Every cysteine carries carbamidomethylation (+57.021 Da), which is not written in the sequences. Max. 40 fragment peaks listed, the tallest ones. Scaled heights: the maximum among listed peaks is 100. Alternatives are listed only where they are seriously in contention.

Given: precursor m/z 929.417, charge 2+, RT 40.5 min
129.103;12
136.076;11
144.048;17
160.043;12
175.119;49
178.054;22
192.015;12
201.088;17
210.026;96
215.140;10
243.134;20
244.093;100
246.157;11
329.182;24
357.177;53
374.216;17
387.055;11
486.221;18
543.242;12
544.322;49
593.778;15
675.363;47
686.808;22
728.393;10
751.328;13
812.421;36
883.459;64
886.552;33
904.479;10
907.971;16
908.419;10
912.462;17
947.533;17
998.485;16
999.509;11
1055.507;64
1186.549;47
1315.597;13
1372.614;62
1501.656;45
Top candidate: (+43.01)-AEIEGEMGDAHMGLQAR
Probability: 85%
Other possibilities: other (15%)
PTMs: carbamylation on the N-terminus
Elemental formula: C74H120N24O28S2
Explained intensity: 71%
Bond coverage: 14 of 16
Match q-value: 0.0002
Species: Candidatus Nitrospira
Peak assignments: 175.119: y1 +R; 246.157: y2 +A; 374.216: y3 +Q; 544.322: y5 +GL; 675.363: y6 +M; 812.421: y7 +H; 883.459: y8 +A; 998.485: y9 +D; 1055.507: y10 +G; 1186.549: y11 +M; 593.778: y11^2; 1315.597: y12 +E; 1372.614: y13 +G; 686.808: y13^2; 1501.656: y14 +E; 751.328: y14^2; 244.093: b2 +(+43.01)-AE; 357.177: b3 +I; 486.221: b4 +E; 543.242: b5 +G; 329.182: a3; 215.140: internal EI-CO; 243.134: internal EI

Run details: The sample under study is from Candidatus Nitrospira inopinata. Protein digestion was performed with trypsin. The spectra come from Q Exactive HF, and fragmentation was by HCD.